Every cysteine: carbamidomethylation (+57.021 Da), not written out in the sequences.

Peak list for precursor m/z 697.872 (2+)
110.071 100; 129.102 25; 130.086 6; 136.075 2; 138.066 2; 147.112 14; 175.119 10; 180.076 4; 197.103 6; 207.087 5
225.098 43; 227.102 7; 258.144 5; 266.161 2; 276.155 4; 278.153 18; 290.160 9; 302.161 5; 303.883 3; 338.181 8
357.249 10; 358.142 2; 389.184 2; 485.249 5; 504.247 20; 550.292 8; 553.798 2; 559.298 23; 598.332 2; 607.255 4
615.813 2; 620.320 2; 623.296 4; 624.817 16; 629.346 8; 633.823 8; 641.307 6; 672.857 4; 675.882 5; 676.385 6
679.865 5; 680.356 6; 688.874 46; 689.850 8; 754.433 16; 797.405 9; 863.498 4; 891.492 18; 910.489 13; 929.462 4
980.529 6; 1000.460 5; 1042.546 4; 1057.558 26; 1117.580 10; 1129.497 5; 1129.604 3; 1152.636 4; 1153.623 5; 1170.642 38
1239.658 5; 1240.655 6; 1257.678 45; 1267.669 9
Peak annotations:
147.112 → y1
278.153 → y2
504.247 → y4
641.307 → y5
797.405 → y6
910.489 → y7
1057.558 → y8
1170.642 → y9
1257.678 → y10
629.346 → y10++
225.098 → b2
338.181 → b3
485.249 → b4
598.332 → b5
754.433 → b6
891.492 → b7
1117.580 → b9
559.298 → b9++
624.817 → b10++
129.102 → y1-H2O
130.086 → y1-NH3
389.184 → y3-H2O
623.296 → y5-H2O
1152.636 → y9-H2O
1153.623 → y9-NH3
1239.658 → y10-H2O
1240.655 → y10-NH3
207.087 → b2-H2O
550.292 → b9-H2O++
615.813 → b10-H2O++
197.103 → a2
863.498 → a7
227.102 → int. PE
358.142 → int. PEM
110.071 → H immonium
Candidates, best first: {"HSLFIRHPEMK": 0.99}
Modified residues: none; Molecular formula: C63H99N19O15S; Calculated monoisotopic mass: 1393.7289 Da; Cleavages seen: 9 of 10; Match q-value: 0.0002

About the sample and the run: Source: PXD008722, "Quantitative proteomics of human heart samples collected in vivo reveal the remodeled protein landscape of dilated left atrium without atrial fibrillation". The sample material stems from Homo sapiens. Sample details: material: right atrium biopsy; clinical group: mitral valve regurgitation; fraction: 3. Peptides were generated by digestion with trypsin. Acquisition details: instrument Q Exactive, fragmentation HCD.